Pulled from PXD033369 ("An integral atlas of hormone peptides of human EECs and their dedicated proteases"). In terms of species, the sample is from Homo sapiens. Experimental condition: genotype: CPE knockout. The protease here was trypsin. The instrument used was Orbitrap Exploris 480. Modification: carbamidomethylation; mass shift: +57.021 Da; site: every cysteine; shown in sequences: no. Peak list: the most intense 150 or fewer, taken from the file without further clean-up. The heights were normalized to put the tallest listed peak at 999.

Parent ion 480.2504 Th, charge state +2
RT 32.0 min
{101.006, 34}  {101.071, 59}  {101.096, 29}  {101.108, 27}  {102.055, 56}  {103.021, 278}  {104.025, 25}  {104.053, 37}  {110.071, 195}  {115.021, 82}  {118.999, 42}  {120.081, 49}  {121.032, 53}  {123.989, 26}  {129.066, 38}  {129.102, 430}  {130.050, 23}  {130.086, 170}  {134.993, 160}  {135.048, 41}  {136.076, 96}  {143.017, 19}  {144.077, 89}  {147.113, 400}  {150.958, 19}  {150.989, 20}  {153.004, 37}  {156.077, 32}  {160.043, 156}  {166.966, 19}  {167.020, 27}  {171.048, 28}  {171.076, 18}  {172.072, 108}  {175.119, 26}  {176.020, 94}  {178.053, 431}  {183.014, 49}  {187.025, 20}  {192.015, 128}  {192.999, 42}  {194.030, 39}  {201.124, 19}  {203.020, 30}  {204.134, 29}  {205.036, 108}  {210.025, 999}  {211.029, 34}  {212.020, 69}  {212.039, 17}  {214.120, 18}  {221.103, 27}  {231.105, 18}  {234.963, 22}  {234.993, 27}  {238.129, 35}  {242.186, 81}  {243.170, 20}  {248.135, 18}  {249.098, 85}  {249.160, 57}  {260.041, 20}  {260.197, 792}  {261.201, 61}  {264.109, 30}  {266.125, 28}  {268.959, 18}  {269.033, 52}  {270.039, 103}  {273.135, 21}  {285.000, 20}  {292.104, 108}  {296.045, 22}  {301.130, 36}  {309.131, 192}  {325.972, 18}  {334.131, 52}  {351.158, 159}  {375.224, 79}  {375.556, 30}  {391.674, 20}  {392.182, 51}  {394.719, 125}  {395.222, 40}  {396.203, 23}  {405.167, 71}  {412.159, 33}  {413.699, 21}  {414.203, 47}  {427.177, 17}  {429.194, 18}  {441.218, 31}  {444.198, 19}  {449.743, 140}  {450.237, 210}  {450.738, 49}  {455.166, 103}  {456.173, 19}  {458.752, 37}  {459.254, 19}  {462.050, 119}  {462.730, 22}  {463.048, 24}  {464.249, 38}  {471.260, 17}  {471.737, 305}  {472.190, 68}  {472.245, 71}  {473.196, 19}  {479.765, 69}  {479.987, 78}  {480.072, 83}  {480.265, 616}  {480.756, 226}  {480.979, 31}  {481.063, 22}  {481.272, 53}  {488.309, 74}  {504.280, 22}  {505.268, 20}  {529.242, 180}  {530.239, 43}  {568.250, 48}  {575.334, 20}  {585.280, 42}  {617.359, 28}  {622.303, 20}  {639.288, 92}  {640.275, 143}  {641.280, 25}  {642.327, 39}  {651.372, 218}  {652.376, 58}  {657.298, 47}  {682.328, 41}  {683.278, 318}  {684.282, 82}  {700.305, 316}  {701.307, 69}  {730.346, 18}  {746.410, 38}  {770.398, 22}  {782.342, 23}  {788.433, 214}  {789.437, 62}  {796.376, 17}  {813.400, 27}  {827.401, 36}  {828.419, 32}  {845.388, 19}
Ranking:
* QDVLEDLK	moderate, 65%
Peak labels: 101.071 a1+, 101.108 imm. K, 102.055 imm. E, 129.102 y1-H2O+, 130.086 y1-NH3+, 147.113 y1+, 242.186 y2-H2O+, 243.170 y2-NH3+, 260.197 y2+, 261.201 y2+ M+1, 375.224 y3+, 796.376 b7-NH3+, 813.400 b7+